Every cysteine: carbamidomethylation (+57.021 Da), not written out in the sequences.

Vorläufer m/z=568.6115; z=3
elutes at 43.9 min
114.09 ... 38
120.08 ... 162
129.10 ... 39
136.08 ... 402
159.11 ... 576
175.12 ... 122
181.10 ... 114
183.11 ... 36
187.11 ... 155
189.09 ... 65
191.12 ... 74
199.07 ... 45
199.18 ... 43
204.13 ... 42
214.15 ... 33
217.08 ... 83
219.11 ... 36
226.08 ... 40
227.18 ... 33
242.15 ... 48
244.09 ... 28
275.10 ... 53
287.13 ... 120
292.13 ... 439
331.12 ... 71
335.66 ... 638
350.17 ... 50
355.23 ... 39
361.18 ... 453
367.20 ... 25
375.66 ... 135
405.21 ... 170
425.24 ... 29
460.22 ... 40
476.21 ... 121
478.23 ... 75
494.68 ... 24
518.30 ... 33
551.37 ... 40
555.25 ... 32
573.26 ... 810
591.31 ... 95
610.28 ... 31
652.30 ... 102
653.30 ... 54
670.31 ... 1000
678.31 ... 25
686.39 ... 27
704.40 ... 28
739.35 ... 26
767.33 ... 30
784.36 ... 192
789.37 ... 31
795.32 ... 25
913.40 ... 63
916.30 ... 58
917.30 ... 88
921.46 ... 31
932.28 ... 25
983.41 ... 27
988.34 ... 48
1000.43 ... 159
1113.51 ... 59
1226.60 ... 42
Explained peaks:
| m/z | ion |
|---|---|
| 175.12 | y1 |
| 361.18 | y3 |
| 181.10 | y3(2+) |
| 476.21 | y4 |
| 573.26 | y5 |
| 287.13 | y5(2+) |
| 670.31 | y6 |
| 335.66 | y6(2+) |
| 784.36 | y7 |
| 913.40 | y8 |
| 1000.43 | y9 |
| 1113.51 | y10 |
| 1226.60 | y11 |
| 187.11 | b2 |
| 350.17 | b3 |
| 478.23 | b4 |
| 591.31 | b5 |
| 704.40 | b6 |
| 555.25 | y5-18 |
| 652.30 | y6-18 |
| 767.33 | y7-17 |
| 983.41 | y9-17 |
| 460.22 | b4-18 |
| 686.39 | b6-18 |
| 159.11 | a2 |
| 189.09 | int SE-28 |
| 199.07 | int SE-18 |
| 199.18 | int LL-28 |
| 214.15 | int QL-28 |
| 217.08 | int SE |
| 226.08 | int EN-18 |
| 227.18 | int LL |
| 242.15 | int QL |
| 244.09 | int EN |
| 292.13 | int YQ |
| 331.12 | int SEN |
| 355.23 | int QLL |
| 405.21 | int YQL |
| 518.30 | int YQLL |
| 136.08 | immonium Y |
Top candidate: SVYQLLSENPPDGER, 0.99
Modified residues: none; Precursor mass error: -2.1 ppm; Bond coverage: 12 of 14; Taxon: Homo sapiens; Precursor neutral mass: 1702.813 Da

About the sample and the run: The sample analysed here came from Homo sapiens. The digestion used trypsin. Ion dissociation was performed by HCD.